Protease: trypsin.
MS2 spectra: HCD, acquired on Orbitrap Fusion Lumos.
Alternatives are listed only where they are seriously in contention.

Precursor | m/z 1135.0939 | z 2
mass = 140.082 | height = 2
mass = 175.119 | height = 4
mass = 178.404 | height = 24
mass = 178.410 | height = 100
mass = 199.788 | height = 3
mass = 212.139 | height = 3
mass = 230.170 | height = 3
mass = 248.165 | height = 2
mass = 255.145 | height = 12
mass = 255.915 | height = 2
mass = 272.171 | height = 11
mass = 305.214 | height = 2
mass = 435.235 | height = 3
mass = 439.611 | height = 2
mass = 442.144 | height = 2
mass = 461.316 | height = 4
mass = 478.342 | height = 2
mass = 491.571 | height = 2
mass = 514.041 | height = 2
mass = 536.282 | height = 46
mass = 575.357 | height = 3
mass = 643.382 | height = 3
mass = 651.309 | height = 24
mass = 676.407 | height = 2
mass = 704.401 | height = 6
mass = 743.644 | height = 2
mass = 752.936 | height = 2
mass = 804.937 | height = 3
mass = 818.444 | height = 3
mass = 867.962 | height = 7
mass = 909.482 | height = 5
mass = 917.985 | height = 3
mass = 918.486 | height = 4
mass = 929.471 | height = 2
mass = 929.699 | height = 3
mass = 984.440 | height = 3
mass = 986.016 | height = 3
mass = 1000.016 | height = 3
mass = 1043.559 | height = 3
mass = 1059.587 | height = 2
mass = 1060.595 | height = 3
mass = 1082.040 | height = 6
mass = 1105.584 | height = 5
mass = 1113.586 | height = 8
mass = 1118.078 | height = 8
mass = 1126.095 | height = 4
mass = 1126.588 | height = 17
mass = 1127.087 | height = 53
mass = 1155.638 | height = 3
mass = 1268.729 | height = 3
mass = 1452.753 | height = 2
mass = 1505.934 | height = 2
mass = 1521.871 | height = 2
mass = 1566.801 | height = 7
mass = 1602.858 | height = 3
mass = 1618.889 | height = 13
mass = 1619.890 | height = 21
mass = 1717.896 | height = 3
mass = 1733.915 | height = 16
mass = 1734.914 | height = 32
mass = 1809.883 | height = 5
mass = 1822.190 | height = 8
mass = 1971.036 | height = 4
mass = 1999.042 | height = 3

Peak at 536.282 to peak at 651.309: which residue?
A residue mass of 115.027, that of aspartate (D), matches the observed gap of 115.027.

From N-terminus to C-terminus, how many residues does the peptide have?
The peptide is 16 residues long.

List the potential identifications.
[TMTpro]-RNENQLIIFADDTYPR - 0.99

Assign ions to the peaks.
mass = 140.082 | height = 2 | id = ?
mass = 175.119 | height = 4 | id = y1
mass = 178.404 | height = 24 | id = ?
mass = 178.410 | height = 100 | id = ?
mass = 199.788 | height = 3 | id = ?
mass = 212.139 | height = 3 | id = ?
mass = 230.170 | height = 3 | id = ?
mass = 248.165 | height = 2 | id = ?
mass = 255.145 | height = 12 | id = y2-NH3
mass = 255.915 | height = 2 | id = ?
mass = 272.171 | height = 11 | id = y2
mass = 305.214 | height = 2 | id = whole tag
mass = 435.235 | height = 3 | id = y3
mass = 439.611 | height = 2 | id = ?
mass = 442.144 | height = 2 | id = ?
mass = 461.316 | height = 4 | id = b1
mass = 478.342 | height = 2 | id = ?
mass = 491.571 | height = 2 | id = ?
mass = 514.041 | height = 2 | id = ?
mass = 536.282 | height = 46 | id = y4
mass = 575.357 | height = 3 | id = b2
mass = 643.382 | height = 3 | id = b8++
mass = 651.309 | height = 24 | id = y5
mass = 676.407 | height = 2 | id = a3
mass = 704.401 | height = 6 | id = b3
mass = 743.644 | height = 2 | id = ?
mass = 752.936 | height = 2 | id = ?
mass = 804.937 | height = 3 | id = ?
mass = 818.444 | height = 3 | id = b4
mass = 867.962 | height = 7 | id = ?
mass = 909.482 | height = 5 | id = ?
mass = 917.985 | height = 3 | id = b13++
mass = 918.486 | height = 4 | id = b13++ iso1
mass = 929.471 | height = 2 | id = b5-NH3
mass = 929.699 | height = 3 | id = ?
mass = 984.440 | height = 3 | id = y8
mass = 986.016 | height = 3 | id = ?
mass = 1000.016 | height = 3 | id = ?
mass = 1043.559 | height = 3 | id = ?
mass = 1059.587 | height = 2 | id = b6
mass = 1060.595 | height = 3 | id = b6 iso1
mass = 1082.040 | height = 6 | id = ?
mass = 1105.584 | height = 5 | id = ?
mass = 1113.586 | height = 8 | id = ?
mass = 1118.078 | height = 8 | id = ?
mass = 1126.095 | height = 4 | id = precursor-H2O++
mass = 1126.588 | height = 17 | id = precursor-NH3++
mass = 1127.087 | height = 53 | id = ?
mass = 1155.638 | height = 3 | id = b7-NH3
mass = 1268.729 | height = 3 | id = b8-NH3
mass = 1452.753 | height = 2 | id = ?
mass = 1505.934 | height = 2 | id = ?
mass = 1521.871 | height = 2 | id = ?
mass = 1566.801 | height = 7 | id = ?
mass = 1602.858 | height = 3 | id = ?
mass = 1618.889 | height = 13 | id = b11
mass = 1619.890 | height = 21 | id = b11 iso1
mass = 1717.896 | height = 3 | id = ?
mass = 1733.915 | height = 16 | id = b12
mass = 1734.914 | height = 32 | id = b12 iso1
mass = 1809.883 | height = 5 | id = ?
mass = 1822.190 | height = 8 | id = ?
mass = 1971.036 | height = 4 | id = ?
mass = 1999.042 | height = 3 | id = ?

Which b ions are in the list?
b1, b2, b3, b4, b6, b8, b11, b12 and b13.